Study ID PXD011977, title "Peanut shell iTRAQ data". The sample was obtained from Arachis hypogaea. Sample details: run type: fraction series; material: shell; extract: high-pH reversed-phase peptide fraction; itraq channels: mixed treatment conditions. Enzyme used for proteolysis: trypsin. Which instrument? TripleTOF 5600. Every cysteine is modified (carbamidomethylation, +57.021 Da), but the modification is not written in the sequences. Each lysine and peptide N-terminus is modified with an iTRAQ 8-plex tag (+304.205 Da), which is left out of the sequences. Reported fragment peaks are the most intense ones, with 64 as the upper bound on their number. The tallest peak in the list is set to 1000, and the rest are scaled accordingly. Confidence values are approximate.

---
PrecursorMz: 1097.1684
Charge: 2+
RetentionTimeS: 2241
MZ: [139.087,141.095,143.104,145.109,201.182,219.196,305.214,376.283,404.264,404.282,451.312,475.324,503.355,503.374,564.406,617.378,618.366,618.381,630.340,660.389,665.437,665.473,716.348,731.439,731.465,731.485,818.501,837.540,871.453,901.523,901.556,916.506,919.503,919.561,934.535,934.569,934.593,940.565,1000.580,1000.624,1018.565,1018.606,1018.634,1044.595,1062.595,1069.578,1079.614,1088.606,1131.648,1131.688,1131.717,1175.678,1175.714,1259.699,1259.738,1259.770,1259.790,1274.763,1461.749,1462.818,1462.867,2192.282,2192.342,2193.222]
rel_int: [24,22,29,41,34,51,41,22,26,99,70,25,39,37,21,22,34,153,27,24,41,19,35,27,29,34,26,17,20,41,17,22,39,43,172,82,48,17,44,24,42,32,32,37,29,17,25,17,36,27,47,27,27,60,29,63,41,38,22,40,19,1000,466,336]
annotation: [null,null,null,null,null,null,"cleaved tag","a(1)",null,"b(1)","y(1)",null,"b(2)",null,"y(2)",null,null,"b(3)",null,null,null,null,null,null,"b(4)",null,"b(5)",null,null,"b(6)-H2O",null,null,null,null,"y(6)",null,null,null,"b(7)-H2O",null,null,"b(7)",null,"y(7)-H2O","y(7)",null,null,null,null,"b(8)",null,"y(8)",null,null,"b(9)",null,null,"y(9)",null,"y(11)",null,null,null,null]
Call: VVDISTVLQPGDTLK, 99%
Formula: C84[13C]14H169N23[15N]2O30; Monoisotopic mass: 2192.2878 Da; Error: +15.7 ppm; Explained intensity: 25%; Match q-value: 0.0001; Observed mass: 2192.322 Da